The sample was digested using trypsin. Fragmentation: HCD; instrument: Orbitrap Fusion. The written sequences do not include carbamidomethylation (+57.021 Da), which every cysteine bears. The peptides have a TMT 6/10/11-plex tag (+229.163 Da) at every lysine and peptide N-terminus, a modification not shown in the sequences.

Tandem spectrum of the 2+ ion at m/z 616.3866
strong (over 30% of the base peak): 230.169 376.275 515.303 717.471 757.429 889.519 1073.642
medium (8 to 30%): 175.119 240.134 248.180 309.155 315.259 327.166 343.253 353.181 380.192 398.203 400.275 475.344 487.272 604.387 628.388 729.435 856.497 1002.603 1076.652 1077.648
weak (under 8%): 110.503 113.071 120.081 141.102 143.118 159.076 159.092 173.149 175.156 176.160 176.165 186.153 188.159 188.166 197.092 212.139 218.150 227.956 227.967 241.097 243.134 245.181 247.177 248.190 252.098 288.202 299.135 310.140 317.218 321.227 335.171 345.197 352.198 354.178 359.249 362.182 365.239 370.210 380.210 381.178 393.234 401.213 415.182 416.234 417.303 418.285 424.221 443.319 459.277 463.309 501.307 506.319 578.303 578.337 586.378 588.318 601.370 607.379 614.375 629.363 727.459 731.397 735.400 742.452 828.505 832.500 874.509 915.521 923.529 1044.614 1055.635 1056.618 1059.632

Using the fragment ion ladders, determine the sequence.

Precursor neutral mass is 1230.759 Da (m/z 616.3866, charge state 2+).

Start at 19.018 (water plus a proton) and follow the y series from the C-terminus:
y1 376.275: +357.257 = K(+229.16)
y2 475.344: +99.069 = V
y3 604.387: +129.043 = E
y4 717.471: +113.084 = L/I
y5 832.500: +115.029 = D
y6 889.519: +57.019 = G
From the final y ion to the full peptide (MH+): 342.25 = L/I with the terminal +229.16

From the N-terminus, the b series, with one proton (1.007) as its origin:
b1 343.253: +342.246 = L/I with the terminal +229.16
b2 400.275: +57.022 = G
b3 515.303: +115.028 = D
b4 628.388: +113.085 = L/I
b5 757.429: +129.041 = E
b6 856.497: +99.068 = V
MH+ - H2O - last b ion: 357.26 = K(+229.16)

The peptide in the match is IGDIEVK, at 1230.759 Da by calculation. The masses do not tell L from I, so that choice is not read from the ladders.

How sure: high
Labelled peaks:
mz,ion
230.169,tag ion
515.303,b3
376.275,y1
757.429,b5
889.519,y6
717.471,y4
475.344,y2
315.259,a1
343.253,b1
856.497,b6
604.387,y3
628.388,b4
729.435,a5
400.275,b2
832.500,y5
415.182,internal-GDIE
828.505,a6
586.378,y3-H2O
607.379,precursor-H2O(2+)
359.249,y1-NH3